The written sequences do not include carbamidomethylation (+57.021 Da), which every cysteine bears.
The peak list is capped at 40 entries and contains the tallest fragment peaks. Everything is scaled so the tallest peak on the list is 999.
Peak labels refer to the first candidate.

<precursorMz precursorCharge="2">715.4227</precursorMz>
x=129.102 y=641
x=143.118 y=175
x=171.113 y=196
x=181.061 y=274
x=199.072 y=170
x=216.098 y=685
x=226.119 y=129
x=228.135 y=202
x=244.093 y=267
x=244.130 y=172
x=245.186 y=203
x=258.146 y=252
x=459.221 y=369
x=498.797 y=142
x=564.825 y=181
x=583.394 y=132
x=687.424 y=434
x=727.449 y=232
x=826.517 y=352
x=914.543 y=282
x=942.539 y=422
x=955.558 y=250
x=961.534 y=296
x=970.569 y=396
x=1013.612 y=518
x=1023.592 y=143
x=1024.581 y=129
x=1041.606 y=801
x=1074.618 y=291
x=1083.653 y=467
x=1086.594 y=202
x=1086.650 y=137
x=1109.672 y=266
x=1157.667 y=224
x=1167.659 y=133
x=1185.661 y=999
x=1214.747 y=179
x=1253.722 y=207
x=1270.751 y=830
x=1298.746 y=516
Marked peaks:
m/z 245.186: y2 +IL
m/z 1086.650: y10
m/z 1214.747: y11 +K
m/z 216.098: b2 +SQ
m/z 459.221: b4 +KD
m/z 942.539: b8
m/z 1041.606: b9 +V
m/z 564.825: b10²⁺ +S
m/z 1185.661: b11 +G
m/z 1298.746: b12 +I
m/z 199.072: b2-NH3
m/z 1023.592: b9-H2O
m/z 1024.581: b9-NH3
m/z 1167.659: b11-H2O
m/z 914.543: a8
m/z 1013.612: a9
m/z 1157.667: a11
m/z 1270.751: a12
m/z 143.118: internal GI-CO
m/z 171.113: internal GI
m/z 228.135: internal NL
m/z 244.130: internal KD
m/z 258.146: internal SGI
Top hit: SQKDKKNLVSGIL (confidence 0.99)
Error: +0.6 ppm; Protein's organism: Caenorhabditis elegans; Residues the ladder does not order: S1-Q2, K5-L8

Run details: Sample source (organism): Caenorhabditis elegans. The study asks whether the disordered C-terminal domain of the synaptonemal complex protein SYP-4 carries phosphorylation sites that regulate meiotic crossovers in C. elegans. HA-tagged SYP-4 was immunoprecipitated from meiotic nuclei of synchronised young adults (three biological replicates; two trypsin-digested, one chymotrypsin-digested) and analysed for phosphosites. There are no treatment or genotype comparisons. Conditions of this sample: strain: syp-4::ha(ie29); gfp::cosa-1(meIs8); genotype: HA-tagged SYP-4, GFP-tagged COSA-1; material: meiotic nuclei from germline; time: young adult (48 hours after L1); medium: peptone-enriched nematode growth medium with E. coli OP50; treatment: bait: anti-HA antibody (SYP-4::HA); extract: anti-HA immunoprecipitation, in-gel digestion. Enzyme: chymotrypsin.